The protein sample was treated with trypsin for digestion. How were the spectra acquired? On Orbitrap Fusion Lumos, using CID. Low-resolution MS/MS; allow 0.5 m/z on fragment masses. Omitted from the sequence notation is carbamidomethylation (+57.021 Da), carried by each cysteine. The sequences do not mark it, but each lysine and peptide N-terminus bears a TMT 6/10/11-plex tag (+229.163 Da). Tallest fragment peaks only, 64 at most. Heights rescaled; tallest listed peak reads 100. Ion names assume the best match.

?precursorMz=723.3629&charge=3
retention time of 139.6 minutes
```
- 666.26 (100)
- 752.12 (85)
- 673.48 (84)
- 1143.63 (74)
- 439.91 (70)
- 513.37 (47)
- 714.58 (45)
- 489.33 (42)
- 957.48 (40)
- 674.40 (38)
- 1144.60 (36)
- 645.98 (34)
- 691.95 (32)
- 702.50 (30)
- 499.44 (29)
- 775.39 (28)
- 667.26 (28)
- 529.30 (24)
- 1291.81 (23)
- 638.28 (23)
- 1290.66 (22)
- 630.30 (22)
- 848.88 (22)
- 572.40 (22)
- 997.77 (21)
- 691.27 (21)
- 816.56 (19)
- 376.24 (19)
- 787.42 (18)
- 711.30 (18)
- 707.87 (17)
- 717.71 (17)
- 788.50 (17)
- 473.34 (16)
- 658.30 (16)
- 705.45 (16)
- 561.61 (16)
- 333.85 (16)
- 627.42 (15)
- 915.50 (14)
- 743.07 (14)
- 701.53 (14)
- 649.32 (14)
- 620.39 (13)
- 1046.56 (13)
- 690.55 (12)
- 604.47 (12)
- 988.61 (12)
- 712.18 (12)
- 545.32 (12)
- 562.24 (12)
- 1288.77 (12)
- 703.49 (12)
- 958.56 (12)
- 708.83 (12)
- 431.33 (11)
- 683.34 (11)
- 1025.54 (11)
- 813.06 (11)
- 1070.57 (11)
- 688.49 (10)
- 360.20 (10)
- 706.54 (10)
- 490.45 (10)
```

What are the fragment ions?
y4 (545.32), y5 +E (674.40), y6 +I (787.42), y7 +Q (915.50), y8 +M (1046.56), y9 +P (1143.63), y9++ (572.40), y10 +F (1290.66), y10++ (645.98), y12++ +PD (752.12), b3 +NAN (529.30), b4 +H (666.26), b4++ (333.85), b6++ +PD (439.91), b7 +F (1025.54), b7++ (513.37), b8++ +P (562.24), b9++ +M (627.42), b10++ +Q (691.27), b15++ (997.77), b4-NH3 (649.32), b15-H2O++ (988.61), p-H2O+++ (717.71), b4 isotope (667.26), y9 isotope (1144.60), y10 isotope (1291.81)

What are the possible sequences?
  NANHPDFPMQIEQLER - 0.99

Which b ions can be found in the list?
b3, b4, b6, b7, b8, b9, b10 and b15.

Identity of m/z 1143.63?
m/z 1143.63 is due to y9, that is, the last 9 residues (PMQIEQLER), charge 1+.

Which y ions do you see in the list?
y4, y5, y6, y7, y8, y9, y10 and y12.